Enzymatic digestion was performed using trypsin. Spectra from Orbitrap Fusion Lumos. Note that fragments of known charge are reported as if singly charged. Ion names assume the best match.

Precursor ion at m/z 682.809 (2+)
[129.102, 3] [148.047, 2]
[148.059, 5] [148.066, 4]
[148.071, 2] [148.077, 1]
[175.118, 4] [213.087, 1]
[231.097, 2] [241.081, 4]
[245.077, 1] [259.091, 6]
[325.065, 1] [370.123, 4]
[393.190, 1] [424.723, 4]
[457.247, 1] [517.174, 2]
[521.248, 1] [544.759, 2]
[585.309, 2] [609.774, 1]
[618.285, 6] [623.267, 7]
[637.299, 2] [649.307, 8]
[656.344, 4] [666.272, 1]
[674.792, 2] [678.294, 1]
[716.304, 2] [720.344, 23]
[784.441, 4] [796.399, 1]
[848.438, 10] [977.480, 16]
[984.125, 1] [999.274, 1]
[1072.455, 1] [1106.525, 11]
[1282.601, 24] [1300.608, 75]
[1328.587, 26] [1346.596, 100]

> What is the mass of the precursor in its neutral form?
1363.603 Da, calculated as (m/z − 1.00728) × 2.

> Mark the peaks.
720.344 y6+; 977.480 y8+; 1106.525 y9+; 848.438 y7+; 649.307 y5+; 259.091 b2+; 618.285 y10++; 241.081 b2-H2O+; 784.441 y7-CH4SO+; 424.723 y7++; 175.118 y1+; 370.123 b3-H2O+; 656.344 y6-CH4SO+; 544.759 y9-H2O++; 716.304 b6+; 517.174 b4+; 585.309 y5-CH4SO+; 231.097 a2+; 521.248 y4+; 457.247 y4-CH4SO+; 609.774 y10-NH3++; 393.190 y3+

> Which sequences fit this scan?
EEEEKAQQM(+15.99)AR
Estimated probability: 0.99

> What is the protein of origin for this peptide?
Hematopoietic lineage cell-specific protein (Hcls1, P49710), residues 253 to 263.